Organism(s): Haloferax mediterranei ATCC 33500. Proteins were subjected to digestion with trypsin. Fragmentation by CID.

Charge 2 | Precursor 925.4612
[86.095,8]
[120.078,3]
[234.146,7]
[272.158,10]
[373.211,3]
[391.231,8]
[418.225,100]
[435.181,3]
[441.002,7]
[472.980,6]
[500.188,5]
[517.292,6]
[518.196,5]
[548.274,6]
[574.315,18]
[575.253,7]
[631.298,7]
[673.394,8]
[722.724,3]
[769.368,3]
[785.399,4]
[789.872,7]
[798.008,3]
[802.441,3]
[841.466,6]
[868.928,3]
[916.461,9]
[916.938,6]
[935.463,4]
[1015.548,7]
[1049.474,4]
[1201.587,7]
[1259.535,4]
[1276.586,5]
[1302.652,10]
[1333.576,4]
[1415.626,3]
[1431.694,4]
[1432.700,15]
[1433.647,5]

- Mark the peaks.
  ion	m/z
immonium L/I	86.095
immonium F	120.078
y2	234.146
b3	272.158
y4	418.225
y5	517.292
b5	548.274
y6	574.315
b6-18	631.298
y7	673.394
y15^2+	789.872
y17^2+	868.928
y9	916.461
precursor-17^2+	916.938
y10	1015.548
b10	1049.474
y12	1201.587
b12	1276.586
y13	1302.652
y14	1431.694
b14	1432.700

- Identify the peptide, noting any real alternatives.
  1. LSAFETGEVDQVGVPSSK (0.99)

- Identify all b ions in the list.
  b3, b5, b10, b12 and b14.

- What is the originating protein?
  Dipeptide/oligopeptide/nickel ABC transporter periplasmic substrate-binding protein (C439_05115, M0J317), residues 477 to 494 (other genes whose proteins hold it: 1).

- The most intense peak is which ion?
  For m/z 418.225, the assignment is y4: the last 4 residues (PSSK), charge 1+.

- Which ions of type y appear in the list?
  y2, y4, y5, y6, y7, y9, y10, y12, y13, y14, y15 and y17.